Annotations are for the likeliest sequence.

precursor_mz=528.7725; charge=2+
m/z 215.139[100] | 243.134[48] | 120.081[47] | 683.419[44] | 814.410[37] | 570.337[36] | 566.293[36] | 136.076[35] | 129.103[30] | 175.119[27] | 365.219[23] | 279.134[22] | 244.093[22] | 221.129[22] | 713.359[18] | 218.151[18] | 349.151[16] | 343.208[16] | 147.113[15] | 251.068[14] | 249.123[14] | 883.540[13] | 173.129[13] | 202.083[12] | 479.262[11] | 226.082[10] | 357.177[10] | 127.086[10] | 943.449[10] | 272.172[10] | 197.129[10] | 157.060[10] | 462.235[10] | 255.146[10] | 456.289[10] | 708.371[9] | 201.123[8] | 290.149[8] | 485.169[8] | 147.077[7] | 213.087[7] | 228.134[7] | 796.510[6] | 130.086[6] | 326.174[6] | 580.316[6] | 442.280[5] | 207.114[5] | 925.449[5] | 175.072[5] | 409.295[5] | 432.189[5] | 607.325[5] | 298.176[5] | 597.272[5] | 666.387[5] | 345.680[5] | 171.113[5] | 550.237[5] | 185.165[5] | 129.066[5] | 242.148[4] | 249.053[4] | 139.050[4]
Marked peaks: y1+ = 147.113; y2+ = 218.151; y3+ = 365.219; y4+ = 479.262; y5+ = 566.293; y6+ = 713.359; y7+ = 814.410; y8+ = 943.449; b2+ = 243.134; y1-H2O+ = 129.103; y1-NH3+ = 130.086; y2-NH3+ = 201.123; y4-NH3+ = 462.235; y8-H2O+ = 925.449; b3-H2O+ = 326.174; a2+ = 215.139; int(SN) = 202.083; int(TF-CO) = 221.129; int(TF) = 249.123; int(FSN) = 349.151; immonium F = 120.081
Assignment: LETFSNFAK
Probability: 0.99
Molecular formula: C49H73N11O15
Monoisotopic mass: 1055.5288 Da
Precursor mass error: +1.6 ppm
Cleavages seen: 8 of 8
Source protein: Ribonuclease R (rnr, A0A918PU00)
Taxon: Echinicola pacifica

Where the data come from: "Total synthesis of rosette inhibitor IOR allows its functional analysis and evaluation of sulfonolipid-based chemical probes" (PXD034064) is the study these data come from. Protease for the digest: trypsin.